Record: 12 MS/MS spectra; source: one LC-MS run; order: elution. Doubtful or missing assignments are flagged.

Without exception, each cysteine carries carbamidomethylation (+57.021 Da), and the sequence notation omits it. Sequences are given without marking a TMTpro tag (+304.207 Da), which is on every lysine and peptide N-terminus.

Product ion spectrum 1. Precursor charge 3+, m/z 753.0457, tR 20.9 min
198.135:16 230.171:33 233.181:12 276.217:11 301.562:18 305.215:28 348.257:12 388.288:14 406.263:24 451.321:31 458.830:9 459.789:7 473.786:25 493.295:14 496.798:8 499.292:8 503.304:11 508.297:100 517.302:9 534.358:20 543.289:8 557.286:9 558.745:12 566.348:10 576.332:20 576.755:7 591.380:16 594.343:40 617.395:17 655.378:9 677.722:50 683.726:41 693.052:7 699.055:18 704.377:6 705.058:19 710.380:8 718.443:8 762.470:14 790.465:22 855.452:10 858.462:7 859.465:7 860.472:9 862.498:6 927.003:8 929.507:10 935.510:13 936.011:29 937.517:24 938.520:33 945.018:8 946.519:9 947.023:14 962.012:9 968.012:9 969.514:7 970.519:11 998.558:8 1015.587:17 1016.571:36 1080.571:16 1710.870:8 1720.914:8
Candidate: TSTPVRS[Phospho]PGGSTM[Oxidation]M[Oxidation]K - 0.90 / TSTPVRSPGGS[Phospho]TM[Oxidation]M[Oxidation]K - 0.05
Labelled peaks (first sequence): {"cleaved tag": 305.215, "b1": 406.263, "y1": 451.321, "b6^2": 473.786, "b2": 493.295, "b7-H3PO4^2": 508.297, "y2-CH4SO": 534.358, "b7^2": 557.286, "a3": 566.348, "b3-H2O": 576.332, "b3": 594.343, "a5": 762.470, "b5": 790.465, "b7-H3PO4": 1015.587, "y8-CH4SO": 1080.571}

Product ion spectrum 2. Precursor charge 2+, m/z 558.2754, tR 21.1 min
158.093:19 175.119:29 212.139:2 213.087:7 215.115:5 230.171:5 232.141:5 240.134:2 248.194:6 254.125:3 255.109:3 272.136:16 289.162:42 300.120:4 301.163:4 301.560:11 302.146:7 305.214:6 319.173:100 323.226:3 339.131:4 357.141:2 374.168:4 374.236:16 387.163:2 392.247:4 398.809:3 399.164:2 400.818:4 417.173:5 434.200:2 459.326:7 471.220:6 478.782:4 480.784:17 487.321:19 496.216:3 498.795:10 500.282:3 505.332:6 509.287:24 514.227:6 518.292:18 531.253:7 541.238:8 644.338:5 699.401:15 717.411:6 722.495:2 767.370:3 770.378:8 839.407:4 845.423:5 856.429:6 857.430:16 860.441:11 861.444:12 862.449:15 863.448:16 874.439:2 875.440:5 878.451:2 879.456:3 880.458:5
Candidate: S[Phospho]LPDSGR - 0.90 / S[Phospho]IPDSGR - 0.05
Labelled peaks (first sequence): {"y1-NH3": 158.093, "y1": 175.119, "PD internal": 213.087, "y2-NH3": 215.115, "y2": 232.141, "PDS internal": 300.120, "y3-H2O": 301.163, "y3-NH3": 302.146, "cleaved tag": 305.214, "y3": 319.173, "PDSG internal": 357.141, "y4-NH3": 417.173, "y4": 434.200, "b2-H3PO4": 487.321, "parent-H3PO4^2": 509.287, "y5-NH3": 514.227, "y5": 531.253, "y6": 644.338, "b4-H3PO4": 699.401}

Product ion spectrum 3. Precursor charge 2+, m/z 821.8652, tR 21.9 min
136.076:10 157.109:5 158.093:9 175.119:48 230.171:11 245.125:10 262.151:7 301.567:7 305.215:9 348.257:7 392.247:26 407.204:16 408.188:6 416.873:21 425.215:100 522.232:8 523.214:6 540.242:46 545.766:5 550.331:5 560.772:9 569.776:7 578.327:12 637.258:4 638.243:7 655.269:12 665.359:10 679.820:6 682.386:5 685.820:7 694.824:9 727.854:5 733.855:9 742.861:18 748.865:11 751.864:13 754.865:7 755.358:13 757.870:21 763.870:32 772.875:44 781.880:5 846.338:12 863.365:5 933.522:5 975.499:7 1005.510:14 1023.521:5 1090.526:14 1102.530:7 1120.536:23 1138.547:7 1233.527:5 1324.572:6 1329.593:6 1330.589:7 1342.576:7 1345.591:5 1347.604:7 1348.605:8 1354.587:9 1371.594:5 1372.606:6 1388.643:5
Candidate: SWSS[Phospho]RDDYSR - 0.90 / SWS[Phospho]SRDDYSR - 0.10
Labelled peaks (first sequence): {"imm. Y": 136.076, "y1-H2O": 157.109, "y1-NH3": 158.093, "y1": 175.119, "y2-NH3": 245.125, "y2": 262.151, "cleaved tag": 305.215, "b1": 392.247, "y3-H2O": 407.204, "y3-NH3": 408.188, "y3": 425.215, "y4-H2O": 522.232, "y4-NH3": 523.214, "y4": 540.242, "a2": 550.331, "b7-H3PO4^2": 560.772, "b2": 578.327, "y5-H2O": 637.258, "y5-NH3": 638.243, "y5": 655.269, "b3": 665.359, "b9-H3PO4^2": 685.820, "parent-H3PO4^2": 772.875, "b6-H3PO4": 1005.510, "b7-H3PO4": 1120.536}

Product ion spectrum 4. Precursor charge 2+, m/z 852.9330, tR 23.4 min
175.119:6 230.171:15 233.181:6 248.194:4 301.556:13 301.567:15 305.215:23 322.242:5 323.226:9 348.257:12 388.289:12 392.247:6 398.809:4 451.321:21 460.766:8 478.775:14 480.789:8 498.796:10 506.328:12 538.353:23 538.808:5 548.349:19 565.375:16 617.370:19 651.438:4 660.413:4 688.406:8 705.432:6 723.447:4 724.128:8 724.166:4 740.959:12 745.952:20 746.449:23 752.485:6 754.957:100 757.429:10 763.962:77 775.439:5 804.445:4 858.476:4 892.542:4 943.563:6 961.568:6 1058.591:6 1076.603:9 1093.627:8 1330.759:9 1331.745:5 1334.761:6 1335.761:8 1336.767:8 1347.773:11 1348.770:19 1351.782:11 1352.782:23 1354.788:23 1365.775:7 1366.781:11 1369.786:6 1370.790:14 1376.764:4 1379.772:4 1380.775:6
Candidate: SRS[Phospho]AS[Phospho]TISK - 0.65 / SRS[Phospho]AST[Phospho]ISK - 0.25
Labelled peaks (first sequence): {"cleaved tag": 305.215, "b1": 392.247, "y1": 451.321, "y2": 538.353, "b2": 548.349, "b3-H3PO4": 617.370, "y3": 651.438, "b4-H3PO4": 688.406, "y4": 752.485, "y6-H3PO4": 892.542}

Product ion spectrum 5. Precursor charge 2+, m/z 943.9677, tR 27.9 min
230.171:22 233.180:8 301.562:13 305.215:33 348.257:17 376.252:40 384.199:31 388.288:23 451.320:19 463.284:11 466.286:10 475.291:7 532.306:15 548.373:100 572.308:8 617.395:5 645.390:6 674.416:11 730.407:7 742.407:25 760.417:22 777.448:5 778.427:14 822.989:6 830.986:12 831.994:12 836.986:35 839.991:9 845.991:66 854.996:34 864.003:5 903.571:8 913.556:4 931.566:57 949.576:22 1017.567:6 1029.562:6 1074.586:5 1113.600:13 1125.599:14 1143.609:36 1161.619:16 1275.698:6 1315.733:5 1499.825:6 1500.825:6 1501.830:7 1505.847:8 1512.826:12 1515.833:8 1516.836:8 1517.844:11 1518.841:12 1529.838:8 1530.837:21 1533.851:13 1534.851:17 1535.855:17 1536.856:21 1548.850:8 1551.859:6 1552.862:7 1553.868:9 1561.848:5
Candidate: ASS[Phospho]LDTRGS[Phospho]PK - 0.98
Labelled peaks: {"cleaved tag": 305.215, "a1": 348.257, "b1": 376.252, "y1": 451.320, "b2": 463.284, "y6-H3PO4^2": 466.286, "b3-H3PO4": 532.306, "y2": 548.373, "y3-H3PO4": 617.395, "b4-H3PO4": 645.390, "y4-H3PO4": 674.416, "b5-H3PO4": 760.417, "y6-H3PO4": 931.566, "b7-H3PO4": 1017.567, "b8-H3PO4": 1074.586}

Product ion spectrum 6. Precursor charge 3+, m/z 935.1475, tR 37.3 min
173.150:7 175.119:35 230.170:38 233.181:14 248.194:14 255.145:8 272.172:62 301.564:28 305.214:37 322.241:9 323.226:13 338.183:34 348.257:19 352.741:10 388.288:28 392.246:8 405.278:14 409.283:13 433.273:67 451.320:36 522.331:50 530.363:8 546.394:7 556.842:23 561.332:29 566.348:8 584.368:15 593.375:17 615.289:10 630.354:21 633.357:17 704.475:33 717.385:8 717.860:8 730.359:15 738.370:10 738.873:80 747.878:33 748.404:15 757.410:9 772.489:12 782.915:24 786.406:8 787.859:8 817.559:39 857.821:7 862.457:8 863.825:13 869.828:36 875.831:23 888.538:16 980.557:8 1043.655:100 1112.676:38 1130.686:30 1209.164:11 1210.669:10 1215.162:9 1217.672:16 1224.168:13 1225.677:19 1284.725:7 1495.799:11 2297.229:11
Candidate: QQS[Phospho]SSSKGDS[Phospho]PELKPR - 0.65 / QQSS[Phospho]SSKGDS[Phospho]PELKPR - 0.15 / QQSSS[Phospho]SKGDS[Phospho]PELKPR - 0.10 / QQSSSS[Phospho]KGDS[Phospho]PELKPR - 0.10
Labelled peaks (first sequence): {"y1": 175.119, "y2-NH3": 255.145, "y2": 272.172, "cleaved tag": 305.214, "y3^2": 352.741, "a1": 405.278, "y4^2": 409.283, "b1": 433.273, "y6^2": 522.331, "KP internal": 530.363, "LK internal": 546.394, "y7-H3PO4^2": 556.842, "b2": 561.332, "b3-H3PO4": 630.354, "y3": 704.475, "b4-H3PO4": 717.385, "b9-H3PO4^2": 748.404, "PELK internal": 772.489, "y4": 817.559, "y6": 1043.655, "y7-H3PO4": 1112.676, "y9-H3PO4": 1284.725, "b9-H3PO4": 1495.799}

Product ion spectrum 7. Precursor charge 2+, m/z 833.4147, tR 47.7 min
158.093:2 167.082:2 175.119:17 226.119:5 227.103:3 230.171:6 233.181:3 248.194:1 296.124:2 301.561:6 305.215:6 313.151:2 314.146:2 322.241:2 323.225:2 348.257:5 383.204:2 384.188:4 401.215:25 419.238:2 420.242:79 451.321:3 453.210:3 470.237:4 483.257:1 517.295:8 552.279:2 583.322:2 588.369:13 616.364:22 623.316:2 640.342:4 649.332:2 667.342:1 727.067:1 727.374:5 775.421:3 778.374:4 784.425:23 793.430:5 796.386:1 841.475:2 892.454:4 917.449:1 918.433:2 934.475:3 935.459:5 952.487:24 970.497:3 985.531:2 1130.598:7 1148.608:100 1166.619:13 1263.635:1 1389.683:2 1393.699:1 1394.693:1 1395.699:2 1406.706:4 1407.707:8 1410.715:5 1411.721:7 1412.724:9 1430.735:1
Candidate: DPVPQSGLS[Phospho]PER - 0.99
Labelled peaks: {"y1-NH3": 158.093, "y1": 175.119, "PQ internal": 226.119, "PE internal": 227.103, "cleaved tag": 305.215, "PQS internal": 313.151, "y3-H2O": 383.204, "y3-NH3": 384.188, "y3": 401.215, "b1": 420.242, "y4-H3PO4": 470.237, "PQSGL internal": 483.257, "b2": 517.295, "y5-H3PO4": 583.322, "a3": 588.369, "b3": 616.364, "y6-H3PO4": 640.342, "y7-H3PO4": 727.374, "parent-H3PO4^2": 784.425, "b5": 841.475, "y9-H3PO4": 952.487, "b7": 985.531, "y11-H3PO4": 1148.608}

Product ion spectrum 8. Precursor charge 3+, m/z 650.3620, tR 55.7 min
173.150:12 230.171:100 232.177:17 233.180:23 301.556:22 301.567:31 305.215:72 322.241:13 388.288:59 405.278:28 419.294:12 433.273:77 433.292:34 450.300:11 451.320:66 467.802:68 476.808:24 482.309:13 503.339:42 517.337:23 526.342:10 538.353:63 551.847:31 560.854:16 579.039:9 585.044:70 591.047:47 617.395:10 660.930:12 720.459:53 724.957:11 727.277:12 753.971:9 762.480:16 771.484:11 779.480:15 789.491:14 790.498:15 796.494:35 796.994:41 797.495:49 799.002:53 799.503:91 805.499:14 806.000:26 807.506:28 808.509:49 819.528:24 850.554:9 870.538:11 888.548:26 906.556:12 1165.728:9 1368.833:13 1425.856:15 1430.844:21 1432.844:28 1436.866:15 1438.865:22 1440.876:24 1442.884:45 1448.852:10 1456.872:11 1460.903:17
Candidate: QKS[Phospho]VS[Phospho]LSK - 0.90 / QKS[Phospho]VSLS[Phospho]K - 0.10
Labelled peaks (first sequence): {"cleaved tag": 305.215, "a1": 405.278, "b1": 433.273, "b2^2": 433.292, "y1": 451.320, "b3-H3PO4^2": 467.802, "b4-H3PO4^2": 517.337, "y2": 538.353, "y4-H3PO4": 720.459, "y5-H3PO4": 819.528}

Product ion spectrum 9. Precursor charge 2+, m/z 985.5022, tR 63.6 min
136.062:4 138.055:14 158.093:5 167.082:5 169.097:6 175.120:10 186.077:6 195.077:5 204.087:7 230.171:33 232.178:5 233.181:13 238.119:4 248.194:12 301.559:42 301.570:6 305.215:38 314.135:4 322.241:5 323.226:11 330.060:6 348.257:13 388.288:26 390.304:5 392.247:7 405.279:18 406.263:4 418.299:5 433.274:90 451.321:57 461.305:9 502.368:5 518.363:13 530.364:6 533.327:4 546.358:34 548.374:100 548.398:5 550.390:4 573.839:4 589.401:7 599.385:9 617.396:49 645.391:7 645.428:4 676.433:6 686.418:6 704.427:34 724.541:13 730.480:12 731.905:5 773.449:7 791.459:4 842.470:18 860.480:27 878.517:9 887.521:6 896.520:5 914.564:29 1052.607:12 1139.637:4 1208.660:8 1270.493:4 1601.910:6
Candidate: QIASSS[Phospho]PSLS[Phospho]PK - 0.95
Labelled peaks: {"cleaved tag": 305.215, "a1": 405.279, "b1": 433.274, "y1": 451.321, "a2": 518.363, "y2-H2O": 530.364, "b2": 546.358, "y2": 548.374, "a3": 589.401, "b3-H2O": 599.385, "b3": 617.396, "a4": 676.433, "b4-H2O": 686.418, "b4": 704.427, "y4-H3PO4": 730.480, "b5-H2O": 773.449, "b5": 791.459, "b6-H3PO4": 860.480, "y6-H3PO4": 914.564}

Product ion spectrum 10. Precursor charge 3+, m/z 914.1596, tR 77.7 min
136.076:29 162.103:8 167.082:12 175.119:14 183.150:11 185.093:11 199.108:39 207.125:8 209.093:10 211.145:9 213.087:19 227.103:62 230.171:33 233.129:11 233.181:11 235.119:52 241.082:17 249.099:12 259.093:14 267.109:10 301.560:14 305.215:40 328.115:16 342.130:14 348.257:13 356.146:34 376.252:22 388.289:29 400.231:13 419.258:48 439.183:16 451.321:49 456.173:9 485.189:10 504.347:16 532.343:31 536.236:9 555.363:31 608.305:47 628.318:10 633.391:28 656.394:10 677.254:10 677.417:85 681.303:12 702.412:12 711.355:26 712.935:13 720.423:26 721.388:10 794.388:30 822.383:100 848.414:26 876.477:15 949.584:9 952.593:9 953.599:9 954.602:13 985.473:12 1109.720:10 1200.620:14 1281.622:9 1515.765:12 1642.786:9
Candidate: NLTSSS[Phospho]LNDISDKPEK - 0.55 / NLTSS[Phospho]SLNDISDKPEK - 0.40
Labelled peaks (first sequence): {"cleaved tag": 305.215, "b1": 419.258, "y1": 451.321, "a2": 504.347, "b2": 532.343, "y4^2": 555.363, "b3": 633.391, "y6^2": 656.394, "y3": 677.417, "b4-H2O": 702.412, "y7^2": 712.935, "b4": 720.423, "b6-H3PO4": 876.477, "y4": 1109.720}

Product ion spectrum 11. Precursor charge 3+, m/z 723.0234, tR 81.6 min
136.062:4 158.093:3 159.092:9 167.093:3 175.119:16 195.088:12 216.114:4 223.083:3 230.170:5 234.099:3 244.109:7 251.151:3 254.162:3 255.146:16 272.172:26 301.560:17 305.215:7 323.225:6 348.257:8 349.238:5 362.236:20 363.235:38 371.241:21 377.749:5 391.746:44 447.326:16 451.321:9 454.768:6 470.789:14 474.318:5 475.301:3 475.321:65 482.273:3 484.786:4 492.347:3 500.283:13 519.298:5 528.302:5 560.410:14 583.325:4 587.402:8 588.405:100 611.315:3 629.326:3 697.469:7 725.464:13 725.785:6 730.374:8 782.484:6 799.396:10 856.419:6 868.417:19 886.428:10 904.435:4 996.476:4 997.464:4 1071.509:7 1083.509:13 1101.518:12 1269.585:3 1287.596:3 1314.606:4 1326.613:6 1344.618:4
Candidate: GLLHGWS[Phospho]QSSTEEVPR - 0.70 / GLLHGWSQSS[Phospho]TEEVPR - 0.20 / GLLHGWSQS[Phospho]STEEVPR - 0.05
Labelled peaks (first sequence): {"y1-NH3": 158.093, "imm. W": 159.092, "HG-CO internal": 167.093, "y1": 175.119, "HG internal": 195.088, "GW-CO internal": 216.114, "GW internal": 244.109, "LH internal": 251.151, "y2-H2O": 254.162, "y2-NH3": 255.146, "y2": 272.172, "cleaved tag": 305.215, "b1": 362.236, "b4^2": 363.235, "y3": 371.241, "b5^2": 391.746, "a2": 447.326, "b2": 475.321, "y4-H2O": 482.273, "b6^2": 484.786, "y4": 500.283, "b7-H3PO4^2": 519.298, "a3": 560.410, "b8-H3PO4^2": 583.325, "b3": 588.405, "y5-H2O": 611.315, "y5": 629.326, "a4": 697.469, "b4": 725.464, "y6": 730.374, "b5": 782.484, "y7-H2O": 799.396, "y8-H2O": 886.428, "y8": 904.435, "y10-H3PO4": 1101.518, "y11-H3PO4": 1287.596, "y12-H3PO4": 1344.618}

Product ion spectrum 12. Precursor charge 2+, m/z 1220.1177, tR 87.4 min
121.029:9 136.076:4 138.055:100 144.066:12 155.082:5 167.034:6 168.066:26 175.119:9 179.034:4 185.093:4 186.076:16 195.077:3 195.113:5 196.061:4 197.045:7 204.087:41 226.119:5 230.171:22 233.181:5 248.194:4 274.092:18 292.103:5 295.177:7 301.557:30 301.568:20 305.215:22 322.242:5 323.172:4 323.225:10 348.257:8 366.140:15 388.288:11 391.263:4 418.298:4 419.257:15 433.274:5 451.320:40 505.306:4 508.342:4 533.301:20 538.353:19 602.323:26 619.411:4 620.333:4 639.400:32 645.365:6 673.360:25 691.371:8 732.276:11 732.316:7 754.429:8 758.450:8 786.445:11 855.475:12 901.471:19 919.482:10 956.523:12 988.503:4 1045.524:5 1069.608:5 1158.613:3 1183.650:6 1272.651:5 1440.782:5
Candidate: NNS[Phospho]AIDSGINLTTDTSK - 0.65 / NNSAIDS[Phospho]GINLTTDTSK - 0.30
Labelled peaks (first sequence): {"cleaved tag": 305.215, "a1": 391.263, "b1": 419.257, "y1": 451.320, "a2": 505.306, "b2": 533.301, "y2": 538.353, "b3-H3PO4": 602.323, "y3": 639.400, "b4-H3PO4": 673.360, "y4": 754.429, "b5-H3PO4": 786.445, "y5": 855.475, "b6-H3PO4": 901.471, "y6": 956.523, "b7-H3PO4": 988.503, "b8-H3PO4": 1045.524, "y7": 1069.608, "b9-H3PO4": 1158.613, "y8": 1183.650, "b10-H3PO4": 1272.651, "y11": 1440.782}

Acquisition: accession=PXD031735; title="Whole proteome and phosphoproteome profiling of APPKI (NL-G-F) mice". Source species: Mus musculus. Brain proteome and phosphoproteome of APP knock-in (NL-G-F) mice were profiled with TMT labelling and compared with wild type controls to understand molecular changes in amyloid pathology. Sample details: material: brain. The digestion used trypsin. Instrument: Q Exactive HF (fragmentation by HCD).